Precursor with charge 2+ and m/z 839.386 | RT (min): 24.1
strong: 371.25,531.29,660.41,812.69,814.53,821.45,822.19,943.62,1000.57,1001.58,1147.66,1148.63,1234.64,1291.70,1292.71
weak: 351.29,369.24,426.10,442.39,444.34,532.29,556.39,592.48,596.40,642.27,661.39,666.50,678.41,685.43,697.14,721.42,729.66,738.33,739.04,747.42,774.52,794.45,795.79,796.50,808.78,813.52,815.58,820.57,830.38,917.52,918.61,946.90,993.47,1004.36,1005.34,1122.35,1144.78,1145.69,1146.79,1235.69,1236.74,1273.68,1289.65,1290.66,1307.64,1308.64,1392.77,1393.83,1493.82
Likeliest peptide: SPTTGSFGEEENAPVR (0.99)
PTMs: none
Formula: C70H108N20O28
Bonds covered: 12 of 15
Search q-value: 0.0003
Source protein: Phosphomethylpyrimidine synthase (thiC, P45740)
Protein positions: 42-57
Precursor neutral mass: 1676.757 Da
Stretches of unproven order: S1-P2, P14-R16
Peaks accounted for: 369.24 b4-18, 371.25 y3, 442.39 y4, 444.34 b5, 531.29 b6, 556.39 y5, 660.41 b7-18, 678.41 b7, 685.43 y6, 697.14 y13^2+, 747.42 y14^2+, 814.53 y7, 815.58 y7 13C, 830.38 precursor-18^2+, 943.62 y8, 993.47 b10, 1000.57 y9, 1001.58 y9 13C, 1147.66 y10, 1148.63 y10 13C, 1234.64 y11, 1235.69 y11 13C, 1273.68 y12-18, 1289.65 b13-18, 1290.66 b13-17, 1291.70 y12, 1292.71 y12 13C, 1307.64 b13, 1308.64 b13 13C, 1392.77 y13, 1393.83 y13 13C, 1493.82 y14

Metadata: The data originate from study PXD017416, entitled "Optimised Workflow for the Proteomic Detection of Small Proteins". Species of origin: Bacillus subtilis subsp. subtilis str. 168. The sample: strain: 168 trp+; material: cells (intracellular proteins); extract: Arg-C digest; method: LTQ Orbitrap Elite, CID. Ions fragmented via CID. Expect fragment mass errors of up to 0.5 m/z.